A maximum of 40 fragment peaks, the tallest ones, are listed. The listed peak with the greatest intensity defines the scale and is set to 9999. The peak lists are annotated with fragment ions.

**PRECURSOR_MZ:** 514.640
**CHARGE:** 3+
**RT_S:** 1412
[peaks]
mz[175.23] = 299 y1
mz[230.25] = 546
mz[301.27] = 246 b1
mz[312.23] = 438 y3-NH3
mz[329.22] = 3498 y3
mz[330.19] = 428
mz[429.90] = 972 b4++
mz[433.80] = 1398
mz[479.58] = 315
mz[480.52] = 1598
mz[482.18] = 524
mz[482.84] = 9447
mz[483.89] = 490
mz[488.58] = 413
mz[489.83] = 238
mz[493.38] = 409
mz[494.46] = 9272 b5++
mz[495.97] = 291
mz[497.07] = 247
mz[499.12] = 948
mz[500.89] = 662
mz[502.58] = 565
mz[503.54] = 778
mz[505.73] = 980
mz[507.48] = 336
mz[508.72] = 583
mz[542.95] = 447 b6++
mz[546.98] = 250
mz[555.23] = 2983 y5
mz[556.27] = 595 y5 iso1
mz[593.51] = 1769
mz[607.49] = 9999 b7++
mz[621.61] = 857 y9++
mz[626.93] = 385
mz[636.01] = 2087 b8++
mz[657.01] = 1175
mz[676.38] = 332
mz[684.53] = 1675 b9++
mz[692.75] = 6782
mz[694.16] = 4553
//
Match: [TMT6plex]-ASLK[TMT6plex]EPEGPR
Match probability: 0.99
Runners-up: none close
Calculated mass: 1540.8979 Da; Matched intensity: 48%; Bonds covered: 7 of 9; Protein match: Probable cysteine--tRNA ligase, mitochondrial (CARS2, Q9HA77); Organism: Homo sapiens; Measured neutral mass: 1540.898 Da; Residues whose order the peaks leave open: S2-K4

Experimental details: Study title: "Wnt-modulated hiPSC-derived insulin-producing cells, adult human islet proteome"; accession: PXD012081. The material is from Homo sapiens. Sample details: run type: fraction series; material: hiPSC-derived pancreatic endocrine cells and adult pancreatic islets (mixed in TMT pool); extract: basic pH reversed-phase peptide fraction. Proteins were subjected to digestion with trypsin. Spectra were acquired by CID fragmentation; the instrument was Orbitrap Fusion. Fragment masses are of low resolution, good to about 0.5 m/z.